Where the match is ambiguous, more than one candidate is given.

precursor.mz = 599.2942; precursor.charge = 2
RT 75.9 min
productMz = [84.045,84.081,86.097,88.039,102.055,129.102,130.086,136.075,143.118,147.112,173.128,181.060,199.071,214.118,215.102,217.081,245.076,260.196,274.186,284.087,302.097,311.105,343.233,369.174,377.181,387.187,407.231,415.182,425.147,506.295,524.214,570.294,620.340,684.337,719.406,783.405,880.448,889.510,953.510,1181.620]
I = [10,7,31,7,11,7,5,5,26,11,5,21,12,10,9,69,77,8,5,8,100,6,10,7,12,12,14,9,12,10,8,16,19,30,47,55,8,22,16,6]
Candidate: DEGIVNYM[+15.9949]IK
P(correct): 0.99
Modifications: oxidation on M8 | Monoisotopic mass: 1196.5747 Da | Precursor mass error: -0.7 ppm | Intensity explained: 87% | Bond coverage: 8 of 9 | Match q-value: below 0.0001 | From protein: Protein disulfide-isomerase (MEDL_18638, A0A8S3RB33) | Residues: 247-256 | Protein's organism: Mytilus edulis | Neutral mass: 1196.574 Da
Fragment assignments: 147.11 [y(1)] | 260.20 [y(2)] | 407.23 [y(3)] | 570.29 [y(4)] | 684.34 [y(5)] | 783.41 [y(6)] | 953.51 [y(8)] | 245.08 [b(2)] | 302.10 [b(3)] | 415.18 [b(4)] | 129.10 [y(1)-H2O] | 130.09 [y(1)-NH3] | 343.23 [y(3)-CH4SO] | 506.30 [y(4)-CH4SO] | 620.34 [y(5)-CH4SO] | 719.41 [y(6)-CH4SO] | 889.51 [y(8)-CH4SO] | 284.09 [b(3)-H2O] | 88.04 [a(1)] | 217.08 [a(2)] | 387.19 [a(4)] | 214.12 [int VN] | 311.11 [int YM[+15.9949]] | 377.18 [int VNY] | 425.15 [int NYM[+15.9949]] | 524.21 [int VNYM[+15.9949]] | 84.05 [E-H2O immonium] | 84.08 [K-NH3 immonium] | 86.10 [L/I immonium] | 102.06 [E immonium] | 136.08 [Y immonium]

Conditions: Sampled organism(s): Mytilus edulis. The study tests how isolated mitochondria of the blue mussel respond to acute hypoxia-reoxygenation stress (10 min anoxia then 15 min reoxygenation) compared with normoxic controls. Enriched mitochondrial phosphoproteins were analysed by label-free LC-MS/MS in five biological replicates per condition. Recorded for this sample: material: digestive gland mitochondria; extract: phosphoprotein enrichment; treatment: normoxic control. enzyme=trypsin. Measured on Q Exactive.